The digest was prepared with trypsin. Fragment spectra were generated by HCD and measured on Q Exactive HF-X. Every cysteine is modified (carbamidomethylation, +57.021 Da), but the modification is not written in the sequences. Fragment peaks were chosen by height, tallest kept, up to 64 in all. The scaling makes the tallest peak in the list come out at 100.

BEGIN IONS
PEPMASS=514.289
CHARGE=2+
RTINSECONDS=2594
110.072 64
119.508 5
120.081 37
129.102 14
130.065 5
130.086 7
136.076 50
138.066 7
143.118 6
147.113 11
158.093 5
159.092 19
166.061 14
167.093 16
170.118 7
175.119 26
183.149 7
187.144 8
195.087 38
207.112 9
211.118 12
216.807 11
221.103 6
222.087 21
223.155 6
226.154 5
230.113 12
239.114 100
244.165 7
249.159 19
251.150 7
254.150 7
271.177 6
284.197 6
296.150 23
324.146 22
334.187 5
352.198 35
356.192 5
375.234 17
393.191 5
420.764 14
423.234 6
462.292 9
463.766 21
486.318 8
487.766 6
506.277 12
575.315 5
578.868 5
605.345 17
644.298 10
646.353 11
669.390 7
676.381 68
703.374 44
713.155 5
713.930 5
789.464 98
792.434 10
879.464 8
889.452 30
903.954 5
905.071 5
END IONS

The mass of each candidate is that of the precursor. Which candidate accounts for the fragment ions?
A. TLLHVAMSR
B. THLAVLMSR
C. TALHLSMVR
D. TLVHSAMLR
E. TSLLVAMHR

B fits best.

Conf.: 99%
Peak assignments: 239.114: b2+; 789.464: y7+; 676.381: y6+; 110.072: imm(H); 352.198: b3+; 175.119: y1+; 463.766: y8++; 605.345: y5+; 506.277: y4+; 211.118: a2+; 251.150: int HL; 223.155: int HL-CO; 221.103: b2-H2O+; 284.197: int LAV; 423.234: b4+; 334.187: b3-H2O+; 393.191: y3+; 158.093: y1-NH3+
Looks chimeric with: HWGVGDSLR [z=2] - 324.146: b2+; 375.234: y3+; 646.353: y6+; 703.374: y7+; 889.452: y8+